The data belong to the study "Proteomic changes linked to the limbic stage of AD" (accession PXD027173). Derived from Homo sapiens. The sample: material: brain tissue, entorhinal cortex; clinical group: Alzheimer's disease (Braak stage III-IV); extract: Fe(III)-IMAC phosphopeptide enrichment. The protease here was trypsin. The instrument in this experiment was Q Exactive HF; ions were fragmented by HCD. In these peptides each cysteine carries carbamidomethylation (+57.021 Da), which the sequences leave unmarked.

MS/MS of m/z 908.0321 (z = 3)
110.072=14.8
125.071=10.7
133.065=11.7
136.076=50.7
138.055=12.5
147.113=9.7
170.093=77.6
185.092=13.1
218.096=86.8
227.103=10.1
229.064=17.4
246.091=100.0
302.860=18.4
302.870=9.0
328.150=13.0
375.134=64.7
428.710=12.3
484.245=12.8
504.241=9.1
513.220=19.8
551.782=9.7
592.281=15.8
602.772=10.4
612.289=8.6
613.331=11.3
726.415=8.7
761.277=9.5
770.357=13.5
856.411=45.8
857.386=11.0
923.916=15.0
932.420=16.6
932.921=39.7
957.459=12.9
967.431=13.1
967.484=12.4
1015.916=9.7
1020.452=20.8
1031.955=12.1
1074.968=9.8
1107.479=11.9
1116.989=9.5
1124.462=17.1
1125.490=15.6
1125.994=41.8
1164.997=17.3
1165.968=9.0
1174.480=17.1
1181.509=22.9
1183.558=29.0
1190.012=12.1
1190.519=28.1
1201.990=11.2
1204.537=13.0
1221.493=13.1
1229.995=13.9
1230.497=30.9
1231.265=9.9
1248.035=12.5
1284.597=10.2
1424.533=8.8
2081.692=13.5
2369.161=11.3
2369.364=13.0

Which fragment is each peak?
110.072 (Imm-H); 218.096 (a2); 227.103 (internal PE); 229.064 (b2-NH3); 246.091 (b2); 328.150 (internal ETP); 375.134 (b3); 428.710 (y7++); 513.220 (y4); 592.281 (y10++); 612.289 (y5); 761.277 (b7-H3PO4); 856.411 (y7); 932.420 (y16++); 957.459 (y8); 1015.916 (y17++); 1074.968 (y19-H3PO4++); 1125.490 (y20-H3PO4++); 1165.968 (y20-NH3++); 1174.480 (y20++); 1183.558 (y10); 1190.012 (y21-H3PO4++); 1190.519 (y21-H3PO4++ 13C); 1229.995 (y21-H2O++); 1230.497 (y21-NH3++); 1284.597 (y11)

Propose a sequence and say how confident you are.
  NMETSES[Phospho]PESHETPETPFVGHWN (95%)

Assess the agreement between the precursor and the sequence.
Theory gives m/z 908.0303; the error is then +2.0 ppm.

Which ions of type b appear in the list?
b2 and b3.

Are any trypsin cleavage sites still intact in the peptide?
No missed cleavages.